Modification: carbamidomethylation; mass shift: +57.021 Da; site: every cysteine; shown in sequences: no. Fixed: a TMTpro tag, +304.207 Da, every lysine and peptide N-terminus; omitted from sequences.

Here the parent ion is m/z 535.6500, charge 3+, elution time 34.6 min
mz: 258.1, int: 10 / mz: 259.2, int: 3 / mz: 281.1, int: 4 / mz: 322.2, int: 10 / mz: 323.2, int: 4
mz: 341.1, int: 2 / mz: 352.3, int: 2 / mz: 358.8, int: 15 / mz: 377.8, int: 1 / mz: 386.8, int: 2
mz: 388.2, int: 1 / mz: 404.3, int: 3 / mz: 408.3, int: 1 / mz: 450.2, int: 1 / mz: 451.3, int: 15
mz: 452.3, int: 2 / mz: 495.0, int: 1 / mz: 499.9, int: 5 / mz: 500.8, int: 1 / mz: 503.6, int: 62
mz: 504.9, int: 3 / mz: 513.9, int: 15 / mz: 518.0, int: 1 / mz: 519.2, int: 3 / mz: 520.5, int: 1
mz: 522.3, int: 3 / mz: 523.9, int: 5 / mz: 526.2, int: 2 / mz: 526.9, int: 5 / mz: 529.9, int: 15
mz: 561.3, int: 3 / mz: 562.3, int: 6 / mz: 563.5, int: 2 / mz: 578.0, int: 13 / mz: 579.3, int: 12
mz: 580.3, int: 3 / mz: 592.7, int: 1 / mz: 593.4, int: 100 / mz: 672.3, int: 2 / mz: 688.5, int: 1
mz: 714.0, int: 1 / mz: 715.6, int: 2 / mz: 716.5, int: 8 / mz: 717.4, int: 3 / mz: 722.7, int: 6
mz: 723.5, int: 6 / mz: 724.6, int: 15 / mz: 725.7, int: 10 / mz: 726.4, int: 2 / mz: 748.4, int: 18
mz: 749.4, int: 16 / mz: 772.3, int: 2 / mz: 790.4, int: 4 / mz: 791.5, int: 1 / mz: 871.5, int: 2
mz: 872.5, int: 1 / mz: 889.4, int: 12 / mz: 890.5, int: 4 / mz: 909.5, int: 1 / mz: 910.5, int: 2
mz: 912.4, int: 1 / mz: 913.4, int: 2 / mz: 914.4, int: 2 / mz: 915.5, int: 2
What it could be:
1) VQNGSVHQK	very strong
Calculated mass: 1603.9291 Da
Error: -0.6 ppm
Intensity explained: 29%
Backbone bonds with an ion: 5 of 8
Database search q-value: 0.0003
Protein match: YTH domain-containing family protein 2 (YTHDF2, Q9Y5A9)
Taxon: Homo sapiens
Observed mass: 1603.928 Da
Order not fixed by the main ion series: Q2-S5
Fragment ions: 358.8: y3++ or y7+++, 404.3: b1, 451.3: y1, 452.3: y1 13C, 513.9: b7++, 529.9: prec-H2O+++, 561.3: y2-H2O, 562.3: y2-NH3, 563.5: y2-NH3 13C, 578.0: b8++, 579.3: y2, 580.3: y2 13C, 716.5: y3, 717.4: y3 13C, 790.4: b5, 791.5: b5 13C, 871.5: b6-H2O, 889.4: b6, 890.5: b6 13C

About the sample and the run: The sample originates from Homo sapiens. The sample: strain: HEK293; material: streptavidin pulldown of cell lysate; extract: biotinylated proteins (BASU proximity labelling, streptavidin enrichment); mixed conditions: ZIKV sfRNA-BoxB or control RNA motif, Zika virus or mock infection. Proteins were digested with trypsin. Peptides were fragmented with CID and the spectra were recorded on Q Exactive HF. Fragment m/z values are accurate only to about 0.5.